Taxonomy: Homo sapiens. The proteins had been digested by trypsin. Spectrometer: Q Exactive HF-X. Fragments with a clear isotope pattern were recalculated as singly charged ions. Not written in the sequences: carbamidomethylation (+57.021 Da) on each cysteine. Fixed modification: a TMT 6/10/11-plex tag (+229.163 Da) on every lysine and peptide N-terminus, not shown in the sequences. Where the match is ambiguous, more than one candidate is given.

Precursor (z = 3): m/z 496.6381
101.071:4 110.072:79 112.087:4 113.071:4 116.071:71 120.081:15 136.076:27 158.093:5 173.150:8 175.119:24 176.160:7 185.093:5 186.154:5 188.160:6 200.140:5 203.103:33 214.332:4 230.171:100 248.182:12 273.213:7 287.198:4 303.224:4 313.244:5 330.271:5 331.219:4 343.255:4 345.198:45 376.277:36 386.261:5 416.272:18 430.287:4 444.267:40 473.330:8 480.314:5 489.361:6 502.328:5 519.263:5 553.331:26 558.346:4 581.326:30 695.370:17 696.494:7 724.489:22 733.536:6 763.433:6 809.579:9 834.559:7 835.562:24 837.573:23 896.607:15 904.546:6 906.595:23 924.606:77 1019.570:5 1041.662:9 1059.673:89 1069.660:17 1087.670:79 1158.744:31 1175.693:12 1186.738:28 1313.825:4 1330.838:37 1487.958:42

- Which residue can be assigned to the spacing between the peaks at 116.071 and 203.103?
  Here the gap is 87.032, a match for serine (S) with its residue mass of 87.032.

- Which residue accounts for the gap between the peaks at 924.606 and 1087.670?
  The residue matching the gap of 163.064 is tyrosine (Y), residue mass 163.063.

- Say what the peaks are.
  y1+ 116.071, y2+ 203.103, b2+ 724.489, b3+ 837.573, b4+ 924.606, b5+ 1087.670, b6+ 1186.738, y2-H2O+ 185.093, b4-H2O+ 906.595, b5-H2O+ 1069.660, a2+ 696.494, a3+ 809.579, a4+ 896.607, a5+ 1059.673, a6+ 1158.744, Imm-H 110.072, Imm-Y 136.076, intact tag 230.171

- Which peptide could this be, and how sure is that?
  KHLSYVVSP
Estimated probability: 99%
Other possibilities: none close